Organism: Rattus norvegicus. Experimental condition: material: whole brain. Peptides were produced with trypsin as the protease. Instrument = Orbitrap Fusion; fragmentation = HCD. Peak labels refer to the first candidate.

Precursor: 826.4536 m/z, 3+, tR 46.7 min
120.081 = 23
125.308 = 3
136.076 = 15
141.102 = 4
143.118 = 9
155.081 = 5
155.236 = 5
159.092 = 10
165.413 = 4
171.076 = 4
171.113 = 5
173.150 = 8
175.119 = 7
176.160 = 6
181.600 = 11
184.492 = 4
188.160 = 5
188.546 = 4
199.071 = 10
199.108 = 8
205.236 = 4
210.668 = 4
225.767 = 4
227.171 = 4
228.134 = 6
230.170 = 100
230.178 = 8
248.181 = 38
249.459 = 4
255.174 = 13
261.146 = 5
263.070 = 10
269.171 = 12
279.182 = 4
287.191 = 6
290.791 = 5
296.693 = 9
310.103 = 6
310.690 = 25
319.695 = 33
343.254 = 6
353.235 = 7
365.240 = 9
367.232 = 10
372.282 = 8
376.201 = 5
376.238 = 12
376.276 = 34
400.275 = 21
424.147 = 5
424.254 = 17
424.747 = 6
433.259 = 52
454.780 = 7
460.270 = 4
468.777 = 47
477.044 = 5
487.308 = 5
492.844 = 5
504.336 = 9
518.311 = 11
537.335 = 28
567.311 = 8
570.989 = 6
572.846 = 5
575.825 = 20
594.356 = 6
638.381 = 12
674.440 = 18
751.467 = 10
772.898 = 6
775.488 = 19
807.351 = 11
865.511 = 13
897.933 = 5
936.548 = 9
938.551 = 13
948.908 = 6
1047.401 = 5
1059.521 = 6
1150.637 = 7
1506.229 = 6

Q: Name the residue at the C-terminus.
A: It is lysine (K).

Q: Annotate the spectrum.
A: y1 = 376.276 | y2 = 504.336 | y4 = 674.440 | y5 = 775.488 | y6 = 938.551 | b1 = 287.191 | b2 = 400.275 | b3 = 537.335 | b3 2+ = 269.171 | b4 = 638.381 | b4 2+ = 319.695 | b5 = 751.467 | b5 2+ = 376.238 | b6 = 865.511 | b6 2+ = 433.259 | b7 = 936.548 | b7 2+ = 468.777 | b8 2+ = 518.311 | b9 = 1150.637 | b9 2+ = 575.825 | y2-NH3 = 487.308 | b4-H2O 2+ = 310.690 | b5-H2O 2+ = 367.232 | b6-H2O 2+ = 424.254 | b6-NH3 2+ = 424.747 | b9-NH3 2+ = 567.311 | a2 = 372.282 | internal AV-CO = 143.118 | internal AV = 171.113 | internal LN = 228.134 | internal DM(ox) = 263.070 | immonium Y = 136.076 | tag ion = 230.170

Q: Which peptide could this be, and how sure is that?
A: (tmt)-GLHTLNAVDM(ox)ELYTGLQK(tmt) (confidence 99%)

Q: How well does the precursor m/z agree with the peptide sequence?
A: The theoretical m/z is 826.4540, which gives an error of -0.5 ppm.

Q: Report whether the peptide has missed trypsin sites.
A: The peptide contains none.